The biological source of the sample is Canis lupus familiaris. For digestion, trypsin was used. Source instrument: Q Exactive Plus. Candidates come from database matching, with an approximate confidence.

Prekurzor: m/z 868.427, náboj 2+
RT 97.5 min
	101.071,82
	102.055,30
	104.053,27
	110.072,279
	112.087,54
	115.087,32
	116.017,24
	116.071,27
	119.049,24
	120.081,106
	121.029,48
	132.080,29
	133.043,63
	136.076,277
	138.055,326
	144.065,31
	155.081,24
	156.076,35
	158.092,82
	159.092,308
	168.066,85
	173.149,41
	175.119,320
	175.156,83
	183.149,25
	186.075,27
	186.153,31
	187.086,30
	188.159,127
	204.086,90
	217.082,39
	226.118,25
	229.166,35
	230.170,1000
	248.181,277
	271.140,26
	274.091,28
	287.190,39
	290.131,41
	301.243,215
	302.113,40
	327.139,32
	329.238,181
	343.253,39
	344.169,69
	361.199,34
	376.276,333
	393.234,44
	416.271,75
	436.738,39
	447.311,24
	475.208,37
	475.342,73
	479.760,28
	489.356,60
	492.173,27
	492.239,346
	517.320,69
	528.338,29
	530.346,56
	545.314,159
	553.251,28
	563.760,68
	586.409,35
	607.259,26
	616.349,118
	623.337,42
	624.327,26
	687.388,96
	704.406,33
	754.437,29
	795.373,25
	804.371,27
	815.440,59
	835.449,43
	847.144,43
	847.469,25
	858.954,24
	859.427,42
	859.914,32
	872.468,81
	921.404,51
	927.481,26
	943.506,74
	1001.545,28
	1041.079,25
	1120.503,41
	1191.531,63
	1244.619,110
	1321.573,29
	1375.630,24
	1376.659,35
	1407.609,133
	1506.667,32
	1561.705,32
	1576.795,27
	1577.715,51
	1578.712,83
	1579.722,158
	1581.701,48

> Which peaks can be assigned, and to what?
- 175.119: y1+
- 361.199: y2+
- 492.239: y3+
- 921.404: y7+
- 1120.503: y9+
- 1191.531: y10+
- 1407.609: y12+
- 329.238: b1+
- 416.271: b2+
- 545.314: b3+
- 616.349: b4+
- 687.388: b5+
- 815.440: b6+
- 872.468: b7+
- 943.506: b8+
- 1244.619: b10+
- 158.092: y1-NH3+
- 344.169: y2-NH3+
- 475.208: y3-NH3+
- 301.243: a1+
- 517.320: a3+
- 859.427: p-H2O++
- 859.914: p-NH3++
- 271.140: internal AAQ
- 101.071: imm Q
- 102.055: imm E
- 104.053: imm M
- 112.087: imm R-NH3
- 159.092: imm W
- 230.170: whole tag

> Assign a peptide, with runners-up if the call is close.
[+229.1629]-VSEAAQGAWDMWR (99%)

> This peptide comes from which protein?
Serum amyloid A protein (SAA1, P19708), residues 24 to 36.

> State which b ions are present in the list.
b1, b2, b3, b4, b5, b6, b7, b8 and b10.

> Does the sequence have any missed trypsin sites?
No missed sites.